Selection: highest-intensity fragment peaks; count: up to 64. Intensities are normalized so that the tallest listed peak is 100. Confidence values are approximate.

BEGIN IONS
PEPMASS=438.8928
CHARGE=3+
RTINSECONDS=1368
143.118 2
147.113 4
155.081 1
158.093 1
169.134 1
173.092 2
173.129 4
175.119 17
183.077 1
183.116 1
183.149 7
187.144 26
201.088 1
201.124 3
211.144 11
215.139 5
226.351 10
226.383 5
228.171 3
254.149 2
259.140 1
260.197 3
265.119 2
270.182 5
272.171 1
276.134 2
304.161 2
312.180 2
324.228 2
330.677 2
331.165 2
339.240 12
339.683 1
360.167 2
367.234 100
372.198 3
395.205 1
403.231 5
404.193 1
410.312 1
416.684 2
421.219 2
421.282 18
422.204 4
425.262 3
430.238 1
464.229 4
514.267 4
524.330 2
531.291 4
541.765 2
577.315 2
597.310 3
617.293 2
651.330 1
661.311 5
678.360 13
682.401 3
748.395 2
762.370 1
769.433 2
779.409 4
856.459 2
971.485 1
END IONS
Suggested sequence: TLEDSSGTVLHR
Reliability: very high
Formula: C54H91N17O21 | Monoisotopic mass: 1313.6575 Da | Explained intensity: 19% | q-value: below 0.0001 | Organism: Homo sapiens | Precursor neutral mass: 1313.657 Da | Order taken from the database: T1-L2, G7-T8
Identified fragments: y1 (175.119), y2 (312.180), y3 (425.262), y4 (524.330), y6 (682.401), y7 (769.433), y8 (856.459), y9 (971.485), b2 (215.139), y1-NH3 (158.093), y10-H2O^2+ (541.765), a2 (187.144)
Probable second peptide in the scan: VTTISMAR (2+), giving b2 (201.124), y4 (464.229), y5 (577.315), y6 (678.360), y7 (779.409)

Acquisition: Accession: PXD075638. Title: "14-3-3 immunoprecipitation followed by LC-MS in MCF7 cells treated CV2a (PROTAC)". The sample comes from Homo sapiens. Proteolysis was carried out with trypsin. Acquisition details: instrument Orbitrap Exploris 480, fragmentation HCD.